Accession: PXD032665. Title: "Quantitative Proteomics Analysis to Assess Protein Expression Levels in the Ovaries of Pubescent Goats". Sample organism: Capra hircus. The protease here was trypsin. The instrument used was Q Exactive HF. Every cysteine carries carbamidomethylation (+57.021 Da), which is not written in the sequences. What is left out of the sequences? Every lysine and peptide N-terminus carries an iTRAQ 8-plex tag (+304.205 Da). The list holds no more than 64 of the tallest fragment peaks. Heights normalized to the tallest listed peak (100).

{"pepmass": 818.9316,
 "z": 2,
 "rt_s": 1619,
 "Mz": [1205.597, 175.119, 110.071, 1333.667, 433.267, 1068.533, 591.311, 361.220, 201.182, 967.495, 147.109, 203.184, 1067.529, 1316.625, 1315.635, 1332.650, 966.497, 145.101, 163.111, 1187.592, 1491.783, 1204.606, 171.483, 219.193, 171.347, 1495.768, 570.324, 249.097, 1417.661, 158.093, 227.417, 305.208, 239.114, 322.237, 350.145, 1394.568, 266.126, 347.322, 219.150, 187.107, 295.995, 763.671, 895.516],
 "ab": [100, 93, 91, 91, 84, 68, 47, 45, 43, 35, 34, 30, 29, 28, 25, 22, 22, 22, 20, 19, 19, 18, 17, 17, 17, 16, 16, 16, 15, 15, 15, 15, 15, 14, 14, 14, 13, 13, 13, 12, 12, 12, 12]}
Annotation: y1 (175.119); y3 (361.220); y5 (591.311); y8 (966.497); y9 (1067.529); y10 (1204.606); b1 (433.267); b2 (570.324); y1-NH3 (158.093); y10-NH3 (1187.592); Imm-H (110.071)
Proposed peptides:
#1 QHTFVETESVR 99%
Molecular formula: C64[13C]7H113N20[15N]O23
Calculated monoisotopic mass: 1635.8523 Da
Precursor mass error: -2.3 ppm
Share of listed intensity explained: 37%
Bond coverage: 6 of 10
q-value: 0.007
Observed mass: 1635.849 Da
Residues whose order the peaks leave open: F4-E6, T7-E8, S9-V10